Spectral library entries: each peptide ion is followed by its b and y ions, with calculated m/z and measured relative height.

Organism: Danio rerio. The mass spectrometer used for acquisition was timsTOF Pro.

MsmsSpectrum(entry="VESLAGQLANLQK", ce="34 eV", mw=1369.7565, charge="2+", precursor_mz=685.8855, x=[229.12, 275.17, 316.15, 500.27, 502.30, 573.34, 686.42, 814.48, 871.50, 942.54, 1055.62, 1142.65], y=[31, 64, 100, 41, 40, 28, 20, 39, 8, 11, 10, 28], annotation=["b2", "y2", "b3", "b5", "y4", "y5", "y6", "y7", "y8", "y9", "y10", "y11"])

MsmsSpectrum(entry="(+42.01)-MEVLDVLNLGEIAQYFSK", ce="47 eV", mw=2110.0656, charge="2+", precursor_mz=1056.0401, x=[234.14, 303.10, 381.21, 402.17, 515.25, 544.28, 630.28, 672.34, 729.35, 743.37, 842.43, 856.46, 956.48, 985.50, 1042.52, 1069.56, 1126.58, 1155.60, 1269.65, 1368.71, 1382.73], y=[12, 12, 23, 17, 46, 49, 56, 30, 100, 29, 30, 14, 15, 11, 23, 16, 14, 15, 8, 4, 4], annotation=["y2", "b2", "y3", "b3", "b4", "y4", "b5", "y5", "b6", "y6", "b7", "y7", "b8", "y8", "y9", "b9", "b10", "y10", "y11", "b12", "y12"])

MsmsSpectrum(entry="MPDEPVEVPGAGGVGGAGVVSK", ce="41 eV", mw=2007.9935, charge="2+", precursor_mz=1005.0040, x=[234.14, 333.21, 344.13, 473.17, 489.30, 560.34, 570.22, 617.36, 669.29, 674.38, 773.45, 798.33, 830.47, 887.49, 897.40, 958.53, 1015.55, 1051.48, 1112.61, 1122.51, 1211.67, 1340.72], y=[29, 31, 19, 100, 37, 44, 16, 53, 23, 44, 9, 37, 17, 37, 31, 8, 17, 16, 27, 7, 33, 18], annotation=["y2", "y3", "b3", "b4", "y5", "y6", "b5", "y7", "b6", "y8", "y9", "b7", "y10", "y11", "b8", "y12", "y13", "b10", "y14", "b11", "y15", "y16"])

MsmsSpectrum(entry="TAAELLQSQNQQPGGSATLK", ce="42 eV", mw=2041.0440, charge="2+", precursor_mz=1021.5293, x=[260.20, 361.24, 373.17, 432.28, 486.26, 519.31, 576.34, 599.34, 633.36, 727.40, 730.41, 814.43, 858.47, 942.49, 986.53, 1100.57, 1184.59, 1312.65, 1315.66, 1443.72], y=[99, 100, 64, 62, 74, 39, 42, 14, 28, 13, 74, 93, 67, 30, 88, 35, 64, 46, 13, 13], annotation=["y2", "y3", "b4", "y4", "b5", "y5", "y6", "b6", "y7", "b7", "y8", "b8", "y9", "b9", "y10", "y11", "b11", "b12", "y13", "y14"])

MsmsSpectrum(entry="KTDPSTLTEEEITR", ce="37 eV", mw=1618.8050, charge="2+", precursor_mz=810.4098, x=[276.17, 345.18, 389.25, 442.23, 518.29, 529.26, 630.31, 647.34, 743.39, 776.38, 844.44, 877.43, 990.51, 1091.56, 1102.53, 1178.59, 1231.57, 1275.64, 1390.67], y=[52, 100, 42, 92, 36, 12, 32, 32, 16, 12, 60, 79, 41, 15, 15, 38, 14, 67, 15], annotation=["y2", "b3", "y3", "b4", "y4", "b5", "b6", "y5", "b7", "y6", "b8", "y7", "y8", "y9", "b10", "y10", "b11", "y11", "y12"])

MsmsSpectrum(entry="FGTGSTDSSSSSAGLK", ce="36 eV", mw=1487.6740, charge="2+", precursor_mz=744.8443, x=[260.20, 306.14, 317.22, 363.17, 450.20, 475.29, 551.25, 562.32, 649.35, 666.27, 736.38, 753.30, 823.42, 938.44, 1039.49, 1126.52, 1183.54], y=[38, 32, 52, 41, 72, 58, 41, 75, 100, 25, 50, 36, 26, 29, 10, 32, 9], annotation=["y2", "b3", "y3", "b4", "b5", "y5", "b6", "y6", "y7", "b7", "y8", "b8", "y9", "y10", "y11", "y12", "y13"])

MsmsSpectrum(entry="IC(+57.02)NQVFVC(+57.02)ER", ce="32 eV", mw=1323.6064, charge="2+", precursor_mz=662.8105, x=[274.12, 304.16, 388.16, 464.19, 516.22, 563.26, 615.29, 710.33, 762.36, 809.40, 937.46, 1021.46, 1051.50, 1150.50, 1211.53], y=[27, 15, 19, 69, 39, 46, 15, 100, 8, 99, 18, 3, 48, 3, 12], annotation=["b2", "y2", "b3", "y3", "b4", "y4", "b5", "y5", "b6", "y6", "y7", "b8", "y8", "b9", "y9"])

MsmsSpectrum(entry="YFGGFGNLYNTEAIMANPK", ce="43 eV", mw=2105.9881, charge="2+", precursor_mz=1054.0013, x=[244.17, 311.14, 358.21, 425.18, 429.25, 560.29, 572.25, 629.27, 744.41, 856.40, 873.45, 974.50, 1088.54, 1251.60, 1535.75], y=[40, 48, 18, 100, 42, 94, 56, 49, 28, 9, 43, 37, 33, 12, 9], annotation=["y2", "b2", "y3", "b4", "y4", "y5", "b5", "b6", "y7", "b8", "y8", "y9", "y10", "y11", "y14"])

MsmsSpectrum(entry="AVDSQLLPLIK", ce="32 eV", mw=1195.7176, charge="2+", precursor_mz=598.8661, x=[260.20, 286.14, 373.17, 470.33, 501.23, 583.42, 614.31, 696.50, 727.40, 824.45, 824.56, 911.59, 1026.62], y=[33, 31, 50, 100, 20, 27, 22, 14, 14, 7, 20, 13, 29], annotation=["y2", "b3", "b4", "y4", "b5", "y5", "b6", "y6", "b7", "b8", "y7", "y8", "y9"])

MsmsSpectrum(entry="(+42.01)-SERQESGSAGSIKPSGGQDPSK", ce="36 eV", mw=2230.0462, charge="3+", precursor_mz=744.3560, x=[234.14, 316.16, 331.20, 415.19, 446.22, 487.71, 500.76, 543.25, 600.81, 631.30, 672.29, 680.33, 688.33, 775.36, 872.41, 950.94, 974.42, 1000.51, 1031.44, 1118.47, 1231.55, 1359.65], y=[38, 31, 26, 12, 29, 39, 84, 36, 45, 100, 32, 48, 12, 34, 58, 64, 23, 26, 16, 13, 60, 34], annotation=["y2", "y6^2", "y3", "b3", "y4", "b9^2", "y10^2", "b4", "y12^2", "y6", "b5", "b13^2", "y7", "y8", "y9", "b19^2", "b9", "y10", "b10", "b11", "b12", "b13"])

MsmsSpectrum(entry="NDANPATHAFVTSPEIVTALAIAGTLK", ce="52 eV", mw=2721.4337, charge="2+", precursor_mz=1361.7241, x=[361.24, 418.27, 489.30, 602.39, 673.42, 821.35, 857.55, 892.39, 958.59, 1039.46, 1239.58], y=[43, 17, 34, 43, 97, 62, 17, 52, 100, 34, 19], annotation=["y3", "y4", "y5", "y6", "y7", "b8", "y9", "b9", "y10", "b10", "b12"])